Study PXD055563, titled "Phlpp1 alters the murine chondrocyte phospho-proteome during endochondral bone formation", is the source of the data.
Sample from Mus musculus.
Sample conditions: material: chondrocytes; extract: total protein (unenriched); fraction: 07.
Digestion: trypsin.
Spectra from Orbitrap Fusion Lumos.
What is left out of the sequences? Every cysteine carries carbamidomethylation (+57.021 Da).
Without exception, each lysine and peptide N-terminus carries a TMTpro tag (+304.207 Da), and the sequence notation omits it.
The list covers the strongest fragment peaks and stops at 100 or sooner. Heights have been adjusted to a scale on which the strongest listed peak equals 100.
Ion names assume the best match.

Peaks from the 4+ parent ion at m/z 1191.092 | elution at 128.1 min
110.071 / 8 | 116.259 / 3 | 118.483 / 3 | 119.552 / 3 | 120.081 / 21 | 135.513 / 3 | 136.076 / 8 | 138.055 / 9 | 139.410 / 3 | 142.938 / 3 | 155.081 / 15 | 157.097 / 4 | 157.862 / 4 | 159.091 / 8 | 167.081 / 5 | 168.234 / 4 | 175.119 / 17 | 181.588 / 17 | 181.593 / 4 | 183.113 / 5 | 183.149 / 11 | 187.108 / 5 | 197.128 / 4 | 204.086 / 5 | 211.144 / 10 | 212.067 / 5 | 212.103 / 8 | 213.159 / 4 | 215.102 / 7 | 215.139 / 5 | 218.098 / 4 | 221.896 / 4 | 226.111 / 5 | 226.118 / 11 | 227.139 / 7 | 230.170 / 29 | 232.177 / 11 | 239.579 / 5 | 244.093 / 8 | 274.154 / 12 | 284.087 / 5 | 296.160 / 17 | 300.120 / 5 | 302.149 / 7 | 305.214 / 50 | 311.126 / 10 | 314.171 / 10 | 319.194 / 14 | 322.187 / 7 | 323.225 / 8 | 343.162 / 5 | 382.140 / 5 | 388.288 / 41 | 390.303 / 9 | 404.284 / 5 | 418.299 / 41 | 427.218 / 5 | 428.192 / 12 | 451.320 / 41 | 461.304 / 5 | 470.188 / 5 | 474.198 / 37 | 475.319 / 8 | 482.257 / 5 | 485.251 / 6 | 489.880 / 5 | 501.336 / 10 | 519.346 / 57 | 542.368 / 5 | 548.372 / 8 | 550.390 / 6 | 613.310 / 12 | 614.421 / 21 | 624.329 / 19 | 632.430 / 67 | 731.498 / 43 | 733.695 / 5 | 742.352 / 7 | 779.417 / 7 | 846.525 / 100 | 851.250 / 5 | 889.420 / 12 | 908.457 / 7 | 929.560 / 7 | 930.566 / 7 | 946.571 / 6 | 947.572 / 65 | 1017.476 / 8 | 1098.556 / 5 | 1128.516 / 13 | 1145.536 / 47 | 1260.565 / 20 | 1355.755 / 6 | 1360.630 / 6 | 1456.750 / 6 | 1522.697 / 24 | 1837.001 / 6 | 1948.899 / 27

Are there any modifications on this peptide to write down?
No reportable modification.

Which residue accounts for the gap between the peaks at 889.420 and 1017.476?
Subtraction gives 128.056, which matches the residue mass of glutamine (Q) (128.059).

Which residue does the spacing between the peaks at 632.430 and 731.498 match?
For a gap of 99.068, the match is valine (V), with residue mass 99.068.

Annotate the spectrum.
175.119  y1 +R
322.187  y2 +F
485.251  y3 +Y
613.310  y4 +Q
742.352  y5 +E
889.420  y6 +F
1017.476  y7 +Q
1145.536  y8 +Q
1260.565  y9 +D
1522.697  y11 +YV
1948.899  y15
418.299  b1 +L
519.346  b2 +T
632.430  b3 +I
731.498  b4 +V
846.525  b5 +D
947.572  b6 +T
1128.516  y8-NH3
501.336  b2-H2O
614.421  b3-H2O
929.560  b6-H2O
390.303  a1
155.081  int(PG)
183.149  int(PI-CO)
187.108  int(VD-CO)
197.128  int(TI-H2O)
211.144  int(PI)
213.159  int(IV)
215.102  int(VD)
215.139  int(TI)
244.093  int(DQ)
302.149  int(PGF)
343.162  int(VDQ)
427.218  int(PITD)
474.198  int(PGFGD)
779.417  int(CWK)
908.457  int(ECWK)
120.081  F immonium
136.076  Y immonium
159.091  W immonium
305.214  cleaved tag
930.566  b6-H2O iso1

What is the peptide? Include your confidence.
LTIVDTPGFGDAVNNSECWKPITDYVDQQFEQYFR
Match probability: 99%
Competing matches: -

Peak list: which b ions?
b1, b2, b3, b4, b5 and b6.

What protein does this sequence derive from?
Septin-5 (Septin5, Q9Z2Q6), residues 104 to 138; it is shared, with other genes numbering 1.

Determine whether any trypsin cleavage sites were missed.
Missed sites: 0.